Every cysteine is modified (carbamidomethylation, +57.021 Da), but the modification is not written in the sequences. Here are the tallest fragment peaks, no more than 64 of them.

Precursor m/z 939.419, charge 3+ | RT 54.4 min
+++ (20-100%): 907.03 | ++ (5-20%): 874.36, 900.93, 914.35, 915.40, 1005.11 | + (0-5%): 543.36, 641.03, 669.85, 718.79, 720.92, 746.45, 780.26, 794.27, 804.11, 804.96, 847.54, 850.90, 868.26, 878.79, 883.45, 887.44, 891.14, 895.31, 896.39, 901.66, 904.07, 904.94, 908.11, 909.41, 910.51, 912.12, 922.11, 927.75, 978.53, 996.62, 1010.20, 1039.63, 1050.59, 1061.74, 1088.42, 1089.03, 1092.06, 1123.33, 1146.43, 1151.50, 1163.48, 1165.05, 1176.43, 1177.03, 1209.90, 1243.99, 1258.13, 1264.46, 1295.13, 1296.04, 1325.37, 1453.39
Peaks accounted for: {"1264.46": "y10", "804.11": "y14^2", "1005.11": "y18^2", "1088.42": "y19^2 +S[Phospho]", "641.03": "b5", "1039.63": "y19-H3PO4^2", "874.36": "b16-H2O^2", "907.03": "precursor-H3PO4^3"}
Proposed peptides:
#1 ARS[Phospho]MDS[Phospho]SDLSDGAVTLQEYLELKK	85%
#2 ARS[Phospho]MDSS[Phospho]DLSDGAVTLQEYLELKK	15%
Same sequence; the site is what is uncertain.
Elemental formula: C112H188N30O48P2S; Bonds covered: 4 of 23; Source protein: ARF GTPase-activating protein GIT1 (Git1, Q68FF6); Protein positions: 417-440; Organism: Mus musculus; Observed mass: 2815.235 Da

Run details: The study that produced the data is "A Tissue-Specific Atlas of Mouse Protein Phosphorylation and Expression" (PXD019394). The biological source of the sample is Mus musculus. Sample details: run type: fraction series; material: testis; extract: phosphopeptides, SCX-IMAC enrichment; fraction: 8. Proteins were subjected to digestion with trypsin. Spectra were recorded on LTQ Orbitrap using CID fragmentation. Fragments were measured at unit resolution, so match them within 0.5 m/z.